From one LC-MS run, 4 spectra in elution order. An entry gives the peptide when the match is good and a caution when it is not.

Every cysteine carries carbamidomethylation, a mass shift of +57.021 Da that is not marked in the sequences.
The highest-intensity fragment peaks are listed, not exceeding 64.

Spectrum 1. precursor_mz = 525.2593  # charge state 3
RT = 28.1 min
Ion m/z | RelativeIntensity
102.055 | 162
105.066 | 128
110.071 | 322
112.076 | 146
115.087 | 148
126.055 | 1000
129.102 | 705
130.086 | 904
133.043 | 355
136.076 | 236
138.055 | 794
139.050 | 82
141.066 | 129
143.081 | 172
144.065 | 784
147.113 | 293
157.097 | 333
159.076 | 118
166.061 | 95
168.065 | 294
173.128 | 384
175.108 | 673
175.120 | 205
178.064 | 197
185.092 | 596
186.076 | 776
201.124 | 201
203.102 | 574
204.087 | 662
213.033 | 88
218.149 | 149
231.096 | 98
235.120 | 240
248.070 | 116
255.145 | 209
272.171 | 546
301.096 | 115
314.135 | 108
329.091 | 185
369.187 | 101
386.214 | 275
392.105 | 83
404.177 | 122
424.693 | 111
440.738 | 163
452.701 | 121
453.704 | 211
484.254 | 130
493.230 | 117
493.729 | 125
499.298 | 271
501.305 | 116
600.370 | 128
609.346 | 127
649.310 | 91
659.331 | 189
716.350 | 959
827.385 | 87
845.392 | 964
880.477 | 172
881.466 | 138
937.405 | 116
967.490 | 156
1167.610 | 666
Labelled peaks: 138.055: ox HexNAc fragment, 144.065: ox HexNAc fragment, 186.076: ox HexNAc-H2O, 1167.610: Y0, 204.087: ox HexNAc, 173.128: a2, 110.071: imm. H, 168.065: ox HexNAc-2H2O, 175.120: y1, 201.124: b2, 880.477: y8, 440.738: y8++, 967.490: y9, 484.254: y9++, 609.346: y5
Match: SLSPSSPHTVR with O-linked sugar of composition HexNAc2 (+406.159 Da) (unlocalised) (0.90)

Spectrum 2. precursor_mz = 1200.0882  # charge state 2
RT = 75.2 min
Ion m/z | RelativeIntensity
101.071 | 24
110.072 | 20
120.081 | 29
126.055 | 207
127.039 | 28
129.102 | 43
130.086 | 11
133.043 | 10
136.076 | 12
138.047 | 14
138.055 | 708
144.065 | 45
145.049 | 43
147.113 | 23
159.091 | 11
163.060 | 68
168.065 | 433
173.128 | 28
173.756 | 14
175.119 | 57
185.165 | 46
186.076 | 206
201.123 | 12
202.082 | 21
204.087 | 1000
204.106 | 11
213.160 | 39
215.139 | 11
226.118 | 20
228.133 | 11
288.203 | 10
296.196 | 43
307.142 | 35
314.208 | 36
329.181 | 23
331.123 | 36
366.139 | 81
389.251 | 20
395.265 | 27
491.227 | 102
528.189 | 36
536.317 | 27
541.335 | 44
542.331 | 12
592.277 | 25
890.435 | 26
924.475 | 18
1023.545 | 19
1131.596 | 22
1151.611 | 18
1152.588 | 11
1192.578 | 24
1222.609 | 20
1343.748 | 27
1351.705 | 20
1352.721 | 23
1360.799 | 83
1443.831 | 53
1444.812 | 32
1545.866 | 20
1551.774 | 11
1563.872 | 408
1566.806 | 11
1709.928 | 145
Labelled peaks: 204.087: ox HexNAc, 138.055: ox HexNAc fragment, 168.065: ox HexNAc-2H2O, 1563.872: Y1, 186.076: ox HexNAc-H2O, 1709.928: Y1+Fuc, 1360.799: Y0, 366.139: ox HexHexNAc, 175.119: y1, 185.165: a2, 144.065: ox HexNAc fragment, 541.335: b5, 296.196: b3-H2O, 213.160: b2, 314.208: b3, 528.189: ox Hex2HexNAc, 120.081: imm. F, 173.128: int TV-CO, 395.265: b4-H2O, 536.317: y4, 101.071: imm. Q, 329.181: int TVQ, 389.251: y3, 201.123: int TV, 228.133: int VQ, 215.139: int IT, 288.203: y2
Match: VITVQVAN[Glycan:HexNAc2Hex3Fuc1]FTLR (0.90)
Mods: an N-glycan of composition HexNAc2Hex3Fuc1 on N8; Organism: Homo sapiens

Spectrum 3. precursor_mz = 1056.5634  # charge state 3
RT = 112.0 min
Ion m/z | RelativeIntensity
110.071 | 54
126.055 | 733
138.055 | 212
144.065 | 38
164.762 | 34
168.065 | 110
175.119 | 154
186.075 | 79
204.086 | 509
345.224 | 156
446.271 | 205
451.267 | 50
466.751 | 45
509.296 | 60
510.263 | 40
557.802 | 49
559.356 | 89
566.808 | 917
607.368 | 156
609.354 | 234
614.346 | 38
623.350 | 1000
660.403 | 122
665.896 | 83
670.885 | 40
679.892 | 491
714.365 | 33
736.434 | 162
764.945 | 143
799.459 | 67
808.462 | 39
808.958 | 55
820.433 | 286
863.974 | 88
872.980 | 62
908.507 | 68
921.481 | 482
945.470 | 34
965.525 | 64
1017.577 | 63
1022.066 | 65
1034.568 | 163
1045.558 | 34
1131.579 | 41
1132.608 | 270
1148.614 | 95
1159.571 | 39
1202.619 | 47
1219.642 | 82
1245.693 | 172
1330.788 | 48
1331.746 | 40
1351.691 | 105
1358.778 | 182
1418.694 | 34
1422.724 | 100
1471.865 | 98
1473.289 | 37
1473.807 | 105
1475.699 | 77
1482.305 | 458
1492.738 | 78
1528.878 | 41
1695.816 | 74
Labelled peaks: none made
Match: unassigned

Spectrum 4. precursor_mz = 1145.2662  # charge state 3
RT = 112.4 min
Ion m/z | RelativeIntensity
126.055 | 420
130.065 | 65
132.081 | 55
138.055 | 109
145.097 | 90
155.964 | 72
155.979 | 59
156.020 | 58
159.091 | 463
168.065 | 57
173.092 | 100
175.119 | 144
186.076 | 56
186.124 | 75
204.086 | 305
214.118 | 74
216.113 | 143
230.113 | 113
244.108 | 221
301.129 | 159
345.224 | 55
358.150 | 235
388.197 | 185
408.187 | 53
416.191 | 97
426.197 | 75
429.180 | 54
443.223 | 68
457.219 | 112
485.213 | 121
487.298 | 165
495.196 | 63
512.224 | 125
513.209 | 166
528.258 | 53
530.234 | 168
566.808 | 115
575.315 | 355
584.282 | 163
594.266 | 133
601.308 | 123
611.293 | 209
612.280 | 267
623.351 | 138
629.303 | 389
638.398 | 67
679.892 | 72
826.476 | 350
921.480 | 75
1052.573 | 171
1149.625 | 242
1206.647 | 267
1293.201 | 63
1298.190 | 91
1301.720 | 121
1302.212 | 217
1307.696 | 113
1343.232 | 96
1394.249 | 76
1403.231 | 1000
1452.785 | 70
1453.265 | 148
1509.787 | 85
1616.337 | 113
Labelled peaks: none made
Match: not identified

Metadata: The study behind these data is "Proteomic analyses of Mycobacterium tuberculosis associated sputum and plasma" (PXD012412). Organisms in this study: Mycobacterium tuberculosis and Homo sapiens. The sample: extract: FASP tryptic digest. The proteins underwent trypsin digestion. Instrument = Q Exactive; fragmentation = HCD.